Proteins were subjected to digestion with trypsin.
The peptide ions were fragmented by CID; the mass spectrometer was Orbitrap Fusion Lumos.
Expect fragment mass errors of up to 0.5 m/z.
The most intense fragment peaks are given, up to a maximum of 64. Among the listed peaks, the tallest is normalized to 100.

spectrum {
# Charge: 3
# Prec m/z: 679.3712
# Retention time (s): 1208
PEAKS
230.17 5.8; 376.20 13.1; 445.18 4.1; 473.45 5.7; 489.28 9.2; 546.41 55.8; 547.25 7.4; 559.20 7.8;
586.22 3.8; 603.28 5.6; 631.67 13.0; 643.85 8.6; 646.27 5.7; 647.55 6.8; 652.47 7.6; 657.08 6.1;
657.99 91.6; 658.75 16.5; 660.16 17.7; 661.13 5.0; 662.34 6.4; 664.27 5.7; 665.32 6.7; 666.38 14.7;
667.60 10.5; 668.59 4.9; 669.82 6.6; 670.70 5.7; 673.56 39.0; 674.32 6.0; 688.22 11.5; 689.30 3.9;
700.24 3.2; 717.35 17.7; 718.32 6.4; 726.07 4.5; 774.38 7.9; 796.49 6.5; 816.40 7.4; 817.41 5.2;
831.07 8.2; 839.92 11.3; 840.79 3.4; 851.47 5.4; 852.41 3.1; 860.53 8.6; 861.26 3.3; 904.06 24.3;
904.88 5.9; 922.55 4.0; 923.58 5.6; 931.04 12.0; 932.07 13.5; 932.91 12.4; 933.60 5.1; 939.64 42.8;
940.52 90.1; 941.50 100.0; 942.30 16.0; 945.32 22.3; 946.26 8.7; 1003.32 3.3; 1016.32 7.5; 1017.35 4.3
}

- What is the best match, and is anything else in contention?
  {"(tmt)-SQNEQEAFRNNLK(tmt)": 0.99}

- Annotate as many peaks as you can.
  [(546.41, "y7^2"), (673.56, "prec-H2O^3"), (945.32, "b6"), (717.35, "y4"), (660.16, "b9^2"), (376.20, "y1"), (688.22, "b4"), (489.28, "y2"), (946.26, "b6 13C"), (860.53, "y12^2"), (831.07, "b12^2"), (774.38, "b11^2"), (559.20, "b3"), (1016.32, "b7"), (816.40, "b5"), (796.49, "y11^2"), (718.32, "y4 13C"), (603.28, "y3"), (1017.35, "b7 13C"), (445.18, "b2"), (689.30, "b4 13C")]

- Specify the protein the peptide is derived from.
  Homer protein homolog 1 (HOMER1, Q86YM7), residues 315 to 327.

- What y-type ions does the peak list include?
  y1, y2, y3, y4, y7, y11 and y12.

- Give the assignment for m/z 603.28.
  m/z 603.28 is y3: the last 3 residues (NLK), charge 1+.

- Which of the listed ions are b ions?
  b2, b3, b4, b5, b6, b7, b9, b11 and b12.